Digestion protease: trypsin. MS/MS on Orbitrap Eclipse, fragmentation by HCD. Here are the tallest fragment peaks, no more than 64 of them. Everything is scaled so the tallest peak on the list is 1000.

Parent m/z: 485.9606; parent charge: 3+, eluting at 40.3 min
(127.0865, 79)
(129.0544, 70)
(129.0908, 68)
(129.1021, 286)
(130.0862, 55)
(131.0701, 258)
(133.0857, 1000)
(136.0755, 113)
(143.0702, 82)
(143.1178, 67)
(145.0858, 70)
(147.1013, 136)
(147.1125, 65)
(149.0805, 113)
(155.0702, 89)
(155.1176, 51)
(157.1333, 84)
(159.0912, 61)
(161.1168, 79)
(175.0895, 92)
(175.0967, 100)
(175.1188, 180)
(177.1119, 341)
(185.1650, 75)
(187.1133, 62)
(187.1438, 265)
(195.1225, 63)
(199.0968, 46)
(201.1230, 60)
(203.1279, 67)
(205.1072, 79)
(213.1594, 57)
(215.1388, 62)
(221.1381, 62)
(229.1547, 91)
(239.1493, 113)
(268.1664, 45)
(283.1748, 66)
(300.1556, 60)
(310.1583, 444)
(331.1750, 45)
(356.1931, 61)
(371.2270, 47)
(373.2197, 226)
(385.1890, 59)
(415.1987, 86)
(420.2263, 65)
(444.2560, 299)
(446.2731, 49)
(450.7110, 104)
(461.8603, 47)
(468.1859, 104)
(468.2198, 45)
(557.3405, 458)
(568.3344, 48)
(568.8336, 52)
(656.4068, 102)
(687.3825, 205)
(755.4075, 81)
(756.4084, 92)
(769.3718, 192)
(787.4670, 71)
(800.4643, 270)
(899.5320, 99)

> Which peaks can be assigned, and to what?
* 175.1188 = y1 +R
* 373.2197 = y3 +PT
* 187.1133 = y3(2+)
* 444.2560 = y4 +A
* 557.3405 = y5 +L
* 656.4068 = y6 +V
* 420.2263 = b3 +KQY
* 687.3825 = b6 +PLG
* 800.4643 = b7 +L
* 899.5320 = b8 +V
* 356.1931 = y3-NH3
* 239.1493 = b2-H2O
* 268.1664 = internal-PLG
* 136.0755 = imm(Y)

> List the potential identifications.
KQYPLGLVLAPTR (confident, 99%)

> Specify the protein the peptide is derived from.
ATP-dependent RNA helicase bel (bel, Q9VHP0), residues 376 to 388; it is shared, with other genes numbering 1.

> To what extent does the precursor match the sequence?
Theory gives m/z 485.9609; the error is then -0.7 ppm.

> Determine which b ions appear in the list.
b3, b6, b7 and b8.